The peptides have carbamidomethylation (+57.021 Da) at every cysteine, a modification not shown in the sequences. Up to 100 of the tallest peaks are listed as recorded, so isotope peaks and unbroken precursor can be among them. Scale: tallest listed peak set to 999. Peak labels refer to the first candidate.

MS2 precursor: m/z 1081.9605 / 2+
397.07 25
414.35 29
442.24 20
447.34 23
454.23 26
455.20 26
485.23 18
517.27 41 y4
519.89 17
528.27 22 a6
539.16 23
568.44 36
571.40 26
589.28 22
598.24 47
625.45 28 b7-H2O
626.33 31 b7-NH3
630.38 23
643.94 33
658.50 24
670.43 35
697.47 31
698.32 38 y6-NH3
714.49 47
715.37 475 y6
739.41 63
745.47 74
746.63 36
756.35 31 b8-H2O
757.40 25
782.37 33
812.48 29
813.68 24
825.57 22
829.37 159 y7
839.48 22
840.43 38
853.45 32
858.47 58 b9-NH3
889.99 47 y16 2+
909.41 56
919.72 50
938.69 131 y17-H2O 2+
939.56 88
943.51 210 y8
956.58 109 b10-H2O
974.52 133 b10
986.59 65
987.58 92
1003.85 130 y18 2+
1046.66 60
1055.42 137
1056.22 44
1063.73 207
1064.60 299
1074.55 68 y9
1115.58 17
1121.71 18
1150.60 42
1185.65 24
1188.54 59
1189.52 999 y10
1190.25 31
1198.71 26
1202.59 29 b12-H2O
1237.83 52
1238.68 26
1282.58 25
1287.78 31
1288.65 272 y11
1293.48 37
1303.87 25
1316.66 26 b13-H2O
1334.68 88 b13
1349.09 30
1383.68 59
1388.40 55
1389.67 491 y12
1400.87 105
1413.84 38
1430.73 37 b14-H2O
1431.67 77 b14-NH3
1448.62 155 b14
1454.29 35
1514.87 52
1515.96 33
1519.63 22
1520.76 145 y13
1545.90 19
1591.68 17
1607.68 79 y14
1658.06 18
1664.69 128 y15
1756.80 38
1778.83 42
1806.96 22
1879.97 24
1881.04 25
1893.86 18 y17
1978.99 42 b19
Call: GVLDNGSMTVDMNNPTCGDR[+10.0083] (confidence 0.99)
Molecular formula: C77[13C]6H137N23[15N]4O34S3; Precursor mass error: -0.1 ppm; Explained intensity: 58%; Bonds covered: 15 of 19; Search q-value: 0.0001; From protein: Nitrogen fixation protein NifU homolog (nifU, A0A0H3K7P3); Protein positions: 25-44; Precursor neutral mass: 2161.906 Da; Residues the ladder does not order: G1-V2, P15-T16, C17-D19

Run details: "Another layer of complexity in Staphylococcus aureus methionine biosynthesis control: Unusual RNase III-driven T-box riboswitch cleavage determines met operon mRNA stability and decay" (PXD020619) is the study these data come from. Sample organism: Staphylococcus aureus subsp. aureus str. Newman. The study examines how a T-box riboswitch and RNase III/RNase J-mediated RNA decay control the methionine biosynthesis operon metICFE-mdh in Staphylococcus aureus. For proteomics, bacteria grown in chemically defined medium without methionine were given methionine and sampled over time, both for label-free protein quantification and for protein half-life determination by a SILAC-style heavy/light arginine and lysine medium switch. Sample conditions: strain: Newman; material: cells; medium: chemically defined medium without methionine; treatment: methionine addition after methionine deprivation; dose: 10 mM methionine. The peptides result from digestion with trypsin. Low-resolution MS/MS; allow 0.5 m/z on fragment masses.